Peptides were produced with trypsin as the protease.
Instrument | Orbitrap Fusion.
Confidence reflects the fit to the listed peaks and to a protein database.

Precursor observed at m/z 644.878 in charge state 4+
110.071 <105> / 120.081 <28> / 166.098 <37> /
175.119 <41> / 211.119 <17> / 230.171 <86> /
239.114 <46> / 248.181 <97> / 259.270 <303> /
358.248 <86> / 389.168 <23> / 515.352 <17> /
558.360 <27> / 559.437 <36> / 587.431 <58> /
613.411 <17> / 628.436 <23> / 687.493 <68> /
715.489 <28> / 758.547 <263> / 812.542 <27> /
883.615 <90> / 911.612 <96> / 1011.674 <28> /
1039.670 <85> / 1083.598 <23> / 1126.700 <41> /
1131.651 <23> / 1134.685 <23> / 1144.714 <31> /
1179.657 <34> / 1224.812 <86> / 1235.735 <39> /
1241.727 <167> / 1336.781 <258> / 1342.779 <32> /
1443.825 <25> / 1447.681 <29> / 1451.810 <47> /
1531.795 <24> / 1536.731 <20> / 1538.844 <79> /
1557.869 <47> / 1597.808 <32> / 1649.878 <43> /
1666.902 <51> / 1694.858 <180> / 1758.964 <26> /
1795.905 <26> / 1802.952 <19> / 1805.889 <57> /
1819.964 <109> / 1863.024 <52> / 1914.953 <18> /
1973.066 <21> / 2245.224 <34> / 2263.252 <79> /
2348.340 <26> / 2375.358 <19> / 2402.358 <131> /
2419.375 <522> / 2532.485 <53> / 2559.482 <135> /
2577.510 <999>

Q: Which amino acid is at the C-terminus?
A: R, arginine.

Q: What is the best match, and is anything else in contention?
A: (tmt)-K(tmt)QPVQSNTTNFDILK(tmt)R
Estimated confidence: fairly confident, 90%

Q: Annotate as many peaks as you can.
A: imm(F) = 120.081; y(1) = 175.119; intact tag = 230.171; b(2)^2 = 358.248; y(2)-NH3 = 515.352; a(1) = 559.437; b(1) = 587.431; y(3)-NH3 = 628.436; a(2) = 687.493; b(2) = 715.489; y(4) = 758.547; b(3) = 812.542; a(4) = 883.615; b(4) = 911.612; a(5) = 1011.674; b(5) = 1039.670; b(6) = 1126.700; y(7) = 1134.685; y(8) = 1235.735; y(9) = 1336.781; y(15)-NH3 = 1973.066

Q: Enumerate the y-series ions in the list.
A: y1, y4, y7, y8 and y9.

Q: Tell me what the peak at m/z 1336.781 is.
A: It is y(9) at m/z 1336.781: the last 9 residues (TTNFDILKR), charge 1+.

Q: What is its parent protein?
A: Cell cycle protein GpsB (gpsB, P0CI74), residues 68 to 83.